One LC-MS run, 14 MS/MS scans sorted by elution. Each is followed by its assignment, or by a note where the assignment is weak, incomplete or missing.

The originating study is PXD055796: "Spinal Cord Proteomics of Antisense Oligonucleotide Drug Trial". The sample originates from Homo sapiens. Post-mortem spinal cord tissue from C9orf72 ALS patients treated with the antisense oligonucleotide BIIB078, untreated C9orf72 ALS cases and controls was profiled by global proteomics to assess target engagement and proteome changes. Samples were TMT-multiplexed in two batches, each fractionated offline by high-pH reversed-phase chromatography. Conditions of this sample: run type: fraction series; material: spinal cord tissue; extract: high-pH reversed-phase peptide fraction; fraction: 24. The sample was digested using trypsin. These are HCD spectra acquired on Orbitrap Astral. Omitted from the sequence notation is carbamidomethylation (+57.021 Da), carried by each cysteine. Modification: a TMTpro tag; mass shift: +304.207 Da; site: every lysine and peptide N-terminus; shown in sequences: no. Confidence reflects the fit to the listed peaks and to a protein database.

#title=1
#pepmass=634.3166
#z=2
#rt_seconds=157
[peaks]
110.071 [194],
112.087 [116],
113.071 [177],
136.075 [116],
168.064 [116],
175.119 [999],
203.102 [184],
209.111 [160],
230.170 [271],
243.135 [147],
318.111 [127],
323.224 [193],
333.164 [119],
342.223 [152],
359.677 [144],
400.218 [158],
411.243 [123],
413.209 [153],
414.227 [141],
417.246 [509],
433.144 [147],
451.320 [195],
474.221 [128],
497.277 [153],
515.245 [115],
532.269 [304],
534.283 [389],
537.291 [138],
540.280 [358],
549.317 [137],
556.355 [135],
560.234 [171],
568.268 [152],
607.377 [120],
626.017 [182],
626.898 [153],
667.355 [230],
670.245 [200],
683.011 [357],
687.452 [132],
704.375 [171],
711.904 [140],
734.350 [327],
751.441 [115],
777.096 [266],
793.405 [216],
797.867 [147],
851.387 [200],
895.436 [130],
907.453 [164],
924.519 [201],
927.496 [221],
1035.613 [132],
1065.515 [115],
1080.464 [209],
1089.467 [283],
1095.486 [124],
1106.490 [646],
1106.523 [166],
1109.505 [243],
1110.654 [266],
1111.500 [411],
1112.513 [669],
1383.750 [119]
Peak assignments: 175.119 -> y1, 417.246 -> y3, 532.269 -> y4, 734.350 -> y6, 534.283 -> b2, 851.387 -> b5, 400.218 -> y3-NH3, 515.245 -> y4-NH3, 318.111 -> int(DMA), 112.087 -> Imm-R-NH3
Assignment: NDMADLER (confidence 0.95)
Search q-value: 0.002

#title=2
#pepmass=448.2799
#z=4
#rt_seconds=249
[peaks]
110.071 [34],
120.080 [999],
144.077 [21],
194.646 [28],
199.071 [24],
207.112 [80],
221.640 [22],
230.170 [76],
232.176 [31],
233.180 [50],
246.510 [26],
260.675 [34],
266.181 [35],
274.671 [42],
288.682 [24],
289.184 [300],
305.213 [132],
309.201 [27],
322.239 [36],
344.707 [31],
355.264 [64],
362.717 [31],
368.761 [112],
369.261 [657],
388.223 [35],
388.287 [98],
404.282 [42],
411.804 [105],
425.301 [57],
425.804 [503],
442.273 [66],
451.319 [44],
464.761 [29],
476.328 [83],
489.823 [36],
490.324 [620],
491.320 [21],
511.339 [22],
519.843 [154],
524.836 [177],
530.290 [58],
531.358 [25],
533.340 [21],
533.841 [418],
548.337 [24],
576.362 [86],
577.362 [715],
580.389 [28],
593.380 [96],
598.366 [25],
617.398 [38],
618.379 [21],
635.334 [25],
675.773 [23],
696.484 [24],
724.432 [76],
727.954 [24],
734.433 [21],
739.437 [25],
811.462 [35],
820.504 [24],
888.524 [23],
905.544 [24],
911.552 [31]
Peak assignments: 451.319 -> y1, 260.675 -> y2^2, 577.362 -> y3, 289.184 -> y3^2, 724.432 -> y4, 362.717 -> y4^2, 811.462 -> y5, 369.261 -> b1^2, 425.804 -> b2^2, 490.324 -> b3^2, 533.841 -> b4^2, 524.836 -> b4-H2O^2, 598.366 -> b5-H2O^2, 120.080 -> Imm-F, 305.213 -> tag ion
Assignment: KIESFGS(-h2o)K (confidence 0.90)
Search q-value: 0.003

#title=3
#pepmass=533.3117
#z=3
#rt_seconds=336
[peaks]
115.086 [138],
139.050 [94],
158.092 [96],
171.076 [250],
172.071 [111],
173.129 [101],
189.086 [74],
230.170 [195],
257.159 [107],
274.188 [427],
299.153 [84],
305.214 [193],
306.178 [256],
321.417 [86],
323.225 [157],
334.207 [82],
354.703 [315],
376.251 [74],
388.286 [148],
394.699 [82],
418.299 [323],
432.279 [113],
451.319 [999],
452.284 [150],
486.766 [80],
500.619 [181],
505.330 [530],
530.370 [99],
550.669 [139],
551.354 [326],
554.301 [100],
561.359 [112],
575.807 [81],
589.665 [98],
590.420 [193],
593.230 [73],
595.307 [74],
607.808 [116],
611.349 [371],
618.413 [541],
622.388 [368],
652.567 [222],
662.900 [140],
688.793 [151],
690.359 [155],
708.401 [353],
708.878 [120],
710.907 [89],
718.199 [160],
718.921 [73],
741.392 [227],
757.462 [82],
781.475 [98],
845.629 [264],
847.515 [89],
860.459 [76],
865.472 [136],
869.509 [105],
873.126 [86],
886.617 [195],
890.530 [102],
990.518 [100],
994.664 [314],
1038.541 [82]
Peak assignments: 451.319 -> y1, 611.349 -> y2, 306.178 -> y2^2, 708.401 -> y3, 354.703 -> y3^2, 418.299 -> b1, 505.330 -> b2, 618.413 -> b3, 890.530 -> b6, 590.420 -> a3, 305.214 -> tag ion
Assignment: LSLTGNPCK (confidence 0.98)
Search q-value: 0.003

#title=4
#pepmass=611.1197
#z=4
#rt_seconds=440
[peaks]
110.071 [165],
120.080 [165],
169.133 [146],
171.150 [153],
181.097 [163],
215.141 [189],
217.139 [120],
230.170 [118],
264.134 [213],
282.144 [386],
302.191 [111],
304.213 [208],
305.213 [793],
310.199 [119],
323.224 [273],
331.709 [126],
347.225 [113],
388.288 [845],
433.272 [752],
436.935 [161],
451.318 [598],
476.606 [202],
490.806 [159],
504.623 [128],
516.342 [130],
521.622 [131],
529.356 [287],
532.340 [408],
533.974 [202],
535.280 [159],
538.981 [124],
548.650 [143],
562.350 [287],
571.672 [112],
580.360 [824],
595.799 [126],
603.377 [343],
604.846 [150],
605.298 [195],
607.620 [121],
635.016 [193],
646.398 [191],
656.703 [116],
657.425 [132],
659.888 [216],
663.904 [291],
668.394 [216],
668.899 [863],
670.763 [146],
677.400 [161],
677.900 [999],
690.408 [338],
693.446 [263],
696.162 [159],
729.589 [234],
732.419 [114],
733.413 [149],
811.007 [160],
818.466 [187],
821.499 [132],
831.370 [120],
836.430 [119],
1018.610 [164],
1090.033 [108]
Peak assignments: 451.318 -> y1, 580.360 -> y2, 693.446 -> y3, 347.225 -> y3^2, 811.007 -> y9^2, 433.272 -> b1, 532.340 -> b2, 603.377 -> b3, 690.408 -> b4, 677.900 -> b7^2, 818.466 -> b10^2, 562.350 -> y2-H2O, 668.899 -> b7-H2O^2, 264.134 -> int(PTT(-h2o)-H2O), 282.144 -> int(PTT(-h2o)), 305.213 -> tag ion
Assignment: QVASMTKPTT(-h2o)IIEK (confidence 0.35); or QVASMTKPT(-h2o)TIIEK (confidence 0.35); or QVASMT(-h2o)KPTTIIEK (confidence 0.20)

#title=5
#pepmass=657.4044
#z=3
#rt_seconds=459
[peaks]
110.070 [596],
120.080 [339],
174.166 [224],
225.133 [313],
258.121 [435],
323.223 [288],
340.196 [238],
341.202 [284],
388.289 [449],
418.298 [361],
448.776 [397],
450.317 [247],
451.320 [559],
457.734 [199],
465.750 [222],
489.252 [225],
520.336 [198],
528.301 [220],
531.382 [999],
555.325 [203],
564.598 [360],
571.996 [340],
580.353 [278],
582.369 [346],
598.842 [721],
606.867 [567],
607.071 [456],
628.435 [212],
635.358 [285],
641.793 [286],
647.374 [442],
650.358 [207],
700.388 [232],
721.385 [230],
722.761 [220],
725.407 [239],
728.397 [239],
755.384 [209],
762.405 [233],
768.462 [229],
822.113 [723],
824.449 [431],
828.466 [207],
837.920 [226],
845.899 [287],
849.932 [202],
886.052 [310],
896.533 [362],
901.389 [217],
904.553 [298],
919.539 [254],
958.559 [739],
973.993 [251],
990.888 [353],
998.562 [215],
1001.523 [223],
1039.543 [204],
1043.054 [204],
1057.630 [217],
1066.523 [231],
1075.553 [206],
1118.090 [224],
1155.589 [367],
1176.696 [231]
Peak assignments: 451.320 -> y1, 958.559 -> y5, 1057.630 -> y6, 418.298 -> b1, 531.382 -> b2, 628.435 -> b3, 448.776 -> b5-NH3^2, 110.070 -> Imm-H
Assignment: LLPQ(deam)RVLEQHK (confidence 0.80); or LLPQRVLEQ(deam)HK (confidence 0.05)

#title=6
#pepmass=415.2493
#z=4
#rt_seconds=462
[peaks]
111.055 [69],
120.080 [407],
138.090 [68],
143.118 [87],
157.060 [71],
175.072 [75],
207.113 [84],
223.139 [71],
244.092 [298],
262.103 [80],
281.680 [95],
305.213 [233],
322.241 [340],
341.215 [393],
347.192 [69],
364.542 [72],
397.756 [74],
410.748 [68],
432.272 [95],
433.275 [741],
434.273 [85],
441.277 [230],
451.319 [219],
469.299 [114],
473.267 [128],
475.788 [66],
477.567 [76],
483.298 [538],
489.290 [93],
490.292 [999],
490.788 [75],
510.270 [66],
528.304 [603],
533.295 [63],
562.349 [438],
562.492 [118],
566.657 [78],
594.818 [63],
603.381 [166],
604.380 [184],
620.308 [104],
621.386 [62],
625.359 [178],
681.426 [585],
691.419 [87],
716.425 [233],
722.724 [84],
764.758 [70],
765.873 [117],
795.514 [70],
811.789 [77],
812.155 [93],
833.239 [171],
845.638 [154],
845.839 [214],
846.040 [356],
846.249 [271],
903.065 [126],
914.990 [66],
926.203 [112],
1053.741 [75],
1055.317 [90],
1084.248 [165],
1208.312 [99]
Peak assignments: 451.319 -> y1, 681.426 -> y3, 341.215 -> y3^2, 397.756 -> y4^2, 441.277 -> y5^2, 528.304 -> y7^2, 433.275 -> b1, 490.292 -> b2, 603.381 -> b3, 432.272 -> y5-H2O^2, 475.788 -> y6-H2O^2, 473.267 -> b2-NH3, 410.748 -> precursor-H2O^4, 157.060 -> int(SS-H2O), 175.072 -> int(SS), 244.092 -> int(SSS-H2O), 262.103 -> int(SSS), 120.080 -> Imm-F, 305.213 -> tag ion
Assignment: QGLSSSIFT(-h2o)K (confidence 0.90)
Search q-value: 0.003

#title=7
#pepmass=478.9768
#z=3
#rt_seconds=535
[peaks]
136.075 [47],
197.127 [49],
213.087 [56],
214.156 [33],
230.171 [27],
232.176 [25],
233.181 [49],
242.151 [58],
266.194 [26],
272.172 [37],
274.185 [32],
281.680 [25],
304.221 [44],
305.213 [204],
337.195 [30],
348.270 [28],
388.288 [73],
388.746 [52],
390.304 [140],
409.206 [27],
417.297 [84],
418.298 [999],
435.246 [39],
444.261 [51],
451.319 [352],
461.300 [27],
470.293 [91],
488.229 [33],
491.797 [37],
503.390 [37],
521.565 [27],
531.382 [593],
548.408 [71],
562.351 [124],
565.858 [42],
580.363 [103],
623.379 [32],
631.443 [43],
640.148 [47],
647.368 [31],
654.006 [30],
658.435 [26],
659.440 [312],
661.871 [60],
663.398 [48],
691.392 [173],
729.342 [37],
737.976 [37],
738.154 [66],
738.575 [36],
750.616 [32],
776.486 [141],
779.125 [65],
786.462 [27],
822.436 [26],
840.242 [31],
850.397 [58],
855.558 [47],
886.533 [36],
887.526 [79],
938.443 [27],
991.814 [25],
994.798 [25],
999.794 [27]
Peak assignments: 451.319 -> y1, 580.363 -> y2, 663.398 -> y3, 776.486 -> y4, 388.746 -> y4^2, 418.298 -> b1, 531.382 -> b2, 659.440 -> b3, 855.558 -> b5, 562.351 -> y2-H2O, 281.680 -> y2-H2O^2, 886.533 -> y5-H2O, 444.261 -> y5-NH3^2, 390.304 -> a1, 503.390 -> a2, 631.443 -> a3, 197.127 -> int(LT(-h2o)), 213.087 -> int(T(-h2o)E), 214.156 -> int(LQ-CO), 242.151 -> int(LQ), 305.213 -> tag ion
Assignment: LLQLT(-h2o)EK (confidence 0.80); or LLQLTE(-h2o)K (confidence 0.05)

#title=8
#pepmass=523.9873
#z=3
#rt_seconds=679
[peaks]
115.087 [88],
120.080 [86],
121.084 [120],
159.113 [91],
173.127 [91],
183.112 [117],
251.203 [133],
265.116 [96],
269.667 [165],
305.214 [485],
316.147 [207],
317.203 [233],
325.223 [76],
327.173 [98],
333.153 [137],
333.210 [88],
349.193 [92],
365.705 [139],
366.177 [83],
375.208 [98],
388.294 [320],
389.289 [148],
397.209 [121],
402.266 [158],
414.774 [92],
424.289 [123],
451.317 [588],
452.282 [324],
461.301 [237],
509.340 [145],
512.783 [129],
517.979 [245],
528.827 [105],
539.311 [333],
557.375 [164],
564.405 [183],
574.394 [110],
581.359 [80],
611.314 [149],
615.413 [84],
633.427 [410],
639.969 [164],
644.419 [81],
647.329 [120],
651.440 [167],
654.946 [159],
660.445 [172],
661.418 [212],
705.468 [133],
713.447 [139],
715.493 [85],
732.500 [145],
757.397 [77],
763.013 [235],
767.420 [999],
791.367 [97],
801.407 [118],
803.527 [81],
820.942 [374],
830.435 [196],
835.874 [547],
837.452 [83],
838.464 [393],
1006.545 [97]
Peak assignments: 451.317 -> y1, 564.405 -> y2, 633.427 -> y3, 732.500 -> y4, 803.527 -> y5, 402.266 -> y5^2, 452.282 -> b1, 539.311 -> b2, 767.420 -> b4, 838.464 -> b5, 1006.545 -> b7, 615.413 -> y3-H2O, 424.289 -> a1, 517.979 -> precursor-H2O^3, 316.147 -> int(SLD), 120.080 -> Imm-F, 305.214 -> tag ion
Assignment: FSLDAVS(-h2o)LK (confidence 0.90)
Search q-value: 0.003

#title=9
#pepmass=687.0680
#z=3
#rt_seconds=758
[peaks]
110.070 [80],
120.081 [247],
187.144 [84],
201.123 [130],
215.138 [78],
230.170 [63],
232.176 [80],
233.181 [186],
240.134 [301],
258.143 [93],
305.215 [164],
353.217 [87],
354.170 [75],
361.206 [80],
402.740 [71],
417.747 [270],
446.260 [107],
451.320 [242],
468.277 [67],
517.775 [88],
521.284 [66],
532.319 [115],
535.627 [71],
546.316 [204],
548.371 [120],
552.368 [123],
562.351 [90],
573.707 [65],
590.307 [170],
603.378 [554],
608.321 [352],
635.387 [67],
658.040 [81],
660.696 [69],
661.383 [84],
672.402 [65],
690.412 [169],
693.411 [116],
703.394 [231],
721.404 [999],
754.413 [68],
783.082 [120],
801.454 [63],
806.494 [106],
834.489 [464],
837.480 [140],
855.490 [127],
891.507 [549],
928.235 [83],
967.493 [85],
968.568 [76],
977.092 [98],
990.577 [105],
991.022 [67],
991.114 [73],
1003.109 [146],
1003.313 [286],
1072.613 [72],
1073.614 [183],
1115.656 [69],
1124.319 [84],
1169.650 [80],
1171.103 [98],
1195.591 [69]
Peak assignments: 451.320 -> y1, 552.368 -> y2, 855.490 -> y5, 968.568 -> y6, 521.284 -> b2, 608.321 -> b3, 721.404 -> b4, 834.489 -> b5, 891.507 -> b6, 990.577 -> b7, 603.378 -> y3-H2O, 690.412 -> y4-H2O, 837.480 -> y5-H2O, 661.383 -> y10-NH3^2, 590.307 -> b3-H2O, 703.394 -> b4-H2O, 1073.614 -> b8-H2O, 693.411 -> a4, 806.494 -> a5, 187.144 -> int(TL-CO), 201.123 -> int(SI), 215.138 -> int(TL), 240.134 -> int(GVT-H2O), 258.143 -> int(GVT), 120.081 -> Imm-F, 305.215 -> tag ion
Assignment: ESSIIGVTLFSS(-h2o)TK (confidence 0.60); or ESSIIGVTLFS(-h2o)STK (confidence 0.30)

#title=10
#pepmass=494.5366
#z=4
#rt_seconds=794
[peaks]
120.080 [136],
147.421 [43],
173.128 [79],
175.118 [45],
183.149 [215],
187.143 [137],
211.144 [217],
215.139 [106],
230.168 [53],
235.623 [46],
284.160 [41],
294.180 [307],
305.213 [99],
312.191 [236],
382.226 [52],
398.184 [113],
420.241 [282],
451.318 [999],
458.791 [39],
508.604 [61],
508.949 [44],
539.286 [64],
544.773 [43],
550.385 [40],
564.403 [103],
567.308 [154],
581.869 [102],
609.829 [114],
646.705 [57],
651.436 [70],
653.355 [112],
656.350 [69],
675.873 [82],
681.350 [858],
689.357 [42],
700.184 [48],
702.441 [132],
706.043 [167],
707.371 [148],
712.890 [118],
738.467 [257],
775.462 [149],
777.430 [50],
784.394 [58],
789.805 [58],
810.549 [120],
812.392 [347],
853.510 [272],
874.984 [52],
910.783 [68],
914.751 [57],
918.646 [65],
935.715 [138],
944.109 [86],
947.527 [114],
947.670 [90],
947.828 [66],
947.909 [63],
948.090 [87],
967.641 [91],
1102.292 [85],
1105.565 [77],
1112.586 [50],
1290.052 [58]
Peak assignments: 451.318 -> y1, 564.403 -> y2, 651.436 -> y3, 738.467 -> y4, 581.869 -> y8^2, 420.241 -> b1, 567.308 -> b2, 681.350 -> b3, 812.392 -> b4, 1105.565 -> b7-H2O, 653.355 -> a3, 784.394 -> a4, 183.149 -> int(PL-CO), 187.143 -> int(LT-CO), 211.144 -> int(PL), 215.139 -> int(LT), 294.180 -> int(PLT-H2O), 312.191 -> int(PLT), 120.080 -> Imm-F, 305.213 -> tag ion
Assignment: DFNMPLTISSLK at M+1 (confidence 0.99)
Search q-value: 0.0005

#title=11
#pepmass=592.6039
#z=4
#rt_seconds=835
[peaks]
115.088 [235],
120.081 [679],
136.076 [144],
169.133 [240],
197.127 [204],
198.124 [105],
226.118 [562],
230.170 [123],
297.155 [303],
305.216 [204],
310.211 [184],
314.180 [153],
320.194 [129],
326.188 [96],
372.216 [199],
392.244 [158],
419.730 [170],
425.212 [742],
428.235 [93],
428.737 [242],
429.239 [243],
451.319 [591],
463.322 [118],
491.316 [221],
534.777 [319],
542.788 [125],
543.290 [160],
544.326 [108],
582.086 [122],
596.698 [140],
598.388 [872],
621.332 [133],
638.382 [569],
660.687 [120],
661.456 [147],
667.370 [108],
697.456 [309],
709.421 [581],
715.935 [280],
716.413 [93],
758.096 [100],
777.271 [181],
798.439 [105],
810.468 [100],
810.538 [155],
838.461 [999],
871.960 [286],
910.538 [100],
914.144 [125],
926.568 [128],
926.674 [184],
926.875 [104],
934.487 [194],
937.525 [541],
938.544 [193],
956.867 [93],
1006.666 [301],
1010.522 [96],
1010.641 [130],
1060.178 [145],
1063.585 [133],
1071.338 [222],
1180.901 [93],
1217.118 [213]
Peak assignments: 451.319 -> y1, 598.388 -> y2, 697.456 -> y3, 810.538 -> y4, 1006.666 -> y6, 715.935 -> y10^2, 392.244 -> b1, 491.316 -> b2, 638.382 -> b3, 709.421 -> b4, 838.461 -> b5, 937.525 -> b6, 463.322 -> a2, 810.468 -> a5, 169.133 -> int(VP-CO), 197.127 -> int(VP), 198.124 -> int(PQ-CO), 226.118 -> int(PQ), 297.155 -> int(PQA), 310.211 -> int(PVL), 425.212 -> int(PQAQ), 621.332 -> int(PQAQPV), 120.081 -> Imm-F, 305.216 -> tag ion
Assignment: SVFAEVPQAQPVLVFK (confidence 0.99)
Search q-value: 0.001

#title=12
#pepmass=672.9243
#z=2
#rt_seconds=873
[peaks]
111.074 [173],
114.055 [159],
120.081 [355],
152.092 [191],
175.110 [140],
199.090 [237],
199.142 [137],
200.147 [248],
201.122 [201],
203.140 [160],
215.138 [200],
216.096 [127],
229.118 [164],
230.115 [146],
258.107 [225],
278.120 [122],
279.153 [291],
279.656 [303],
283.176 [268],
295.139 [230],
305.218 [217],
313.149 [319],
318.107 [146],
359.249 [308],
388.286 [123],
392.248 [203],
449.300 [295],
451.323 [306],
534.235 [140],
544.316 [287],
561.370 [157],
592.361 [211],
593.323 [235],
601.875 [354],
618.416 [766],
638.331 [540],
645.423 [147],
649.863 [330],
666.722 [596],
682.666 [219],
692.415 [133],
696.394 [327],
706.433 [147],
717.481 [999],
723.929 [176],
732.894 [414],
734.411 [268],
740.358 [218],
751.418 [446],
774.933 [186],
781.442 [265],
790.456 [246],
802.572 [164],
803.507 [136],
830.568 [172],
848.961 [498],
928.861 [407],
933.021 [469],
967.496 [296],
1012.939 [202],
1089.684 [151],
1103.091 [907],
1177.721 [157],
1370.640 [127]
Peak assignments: 203.140 -> y2, 392.248 -> b1, 618.416 -> b3, 717.481 -> b4, 830.568 -> b5, 802.572 -> a5
Assignment: SLLVIPNTLA (confidence 0.50)

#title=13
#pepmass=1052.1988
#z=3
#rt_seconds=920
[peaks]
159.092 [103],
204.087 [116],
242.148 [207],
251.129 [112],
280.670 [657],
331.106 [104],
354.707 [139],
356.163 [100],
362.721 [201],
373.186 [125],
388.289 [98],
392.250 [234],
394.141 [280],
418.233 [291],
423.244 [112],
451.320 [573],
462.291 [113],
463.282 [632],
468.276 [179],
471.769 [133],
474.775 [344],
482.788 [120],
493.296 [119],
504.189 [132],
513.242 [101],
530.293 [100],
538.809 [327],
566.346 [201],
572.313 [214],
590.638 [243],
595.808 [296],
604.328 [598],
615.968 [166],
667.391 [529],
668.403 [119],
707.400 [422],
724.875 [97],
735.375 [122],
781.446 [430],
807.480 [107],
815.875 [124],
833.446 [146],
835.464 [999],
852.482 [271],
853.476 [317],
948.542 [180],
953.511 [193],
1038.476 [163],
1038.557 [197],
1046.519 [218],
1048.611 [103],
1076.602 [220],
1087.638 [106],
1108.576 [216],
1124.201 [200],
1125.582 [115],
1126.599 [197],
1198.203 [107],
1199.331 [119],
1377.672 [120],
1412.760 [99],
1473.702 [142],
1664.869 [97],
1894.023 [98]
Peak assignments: 451.320 -> y1, 566.346 -> y2, 667.391 -> y3, 781.446 -> y4, 852.482 -> y5, 1038.557 -> y6, 1125.582 -> y7, 1473.702 -> y10, 392.250 -> b1, 463.282 -> b2, 707.400 -> b4, 835.464 -> b5, 948.542 -> b6, 1076.602 -> b7, 418.233 -> y5-NH3^2, 1108.576 -> y7-NH3, 1664.869 -> b12-NH3, 1048.611 -> a7, 1046.519 -> precursor-NH3^3, 242.148 -> int(QL), 373.186 -> int(PFQ), 394.141 -> int(MFD), 159.092 -> Imm-W
Assignment: SAPFQLQMFDIVCSTSWANTDK (confidence 0.99)
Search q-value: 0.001

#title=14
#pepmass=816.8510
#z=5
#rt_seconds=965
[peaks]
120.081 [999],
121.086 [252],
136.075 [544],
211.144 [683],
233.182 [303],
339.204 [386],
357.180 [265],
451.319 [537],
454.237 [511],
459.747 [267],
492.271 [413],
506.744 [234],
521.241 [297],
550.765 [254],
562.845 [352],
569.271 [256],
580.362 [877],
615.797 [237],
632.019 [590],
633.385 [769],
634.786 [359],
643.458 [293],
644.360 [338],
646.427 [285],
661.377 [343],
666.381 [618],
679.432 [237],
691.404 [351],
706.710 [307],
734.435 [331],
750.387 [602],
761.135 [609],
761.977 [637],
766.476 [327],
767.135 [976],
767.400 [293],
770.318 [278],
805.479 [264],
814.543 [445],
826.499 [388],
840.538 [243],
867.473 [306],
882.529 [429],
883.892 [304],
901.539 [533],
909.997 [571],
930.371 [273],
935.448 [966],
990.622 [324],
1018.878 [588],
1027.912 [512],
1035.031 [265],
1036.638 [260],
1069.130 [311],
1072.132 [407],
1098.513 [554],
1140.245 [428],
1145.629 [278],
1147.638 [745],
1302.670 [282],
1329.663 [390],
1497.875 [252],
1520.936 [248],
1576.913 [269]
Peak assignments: 451.319 -> y1, 580.362 -> y2, 679.432 -> y3, 826.499 -> y4, 1036.638 -> y6, 882.529 -> y18^3, 935.448 -> b5, 1098.513 -> b6, 339.204 -> int(PLQ), 633.385 -> int(AEK), 666.381 -> int(PLQDLV), 734.435 -> int(TAEK), 120.081 -> Imm-F, 136.075 -> Imm-Y
Assignment: NWESNYFGMPLQDLVTAEKPIPLFVEK at M+2 (confidence 0.90)
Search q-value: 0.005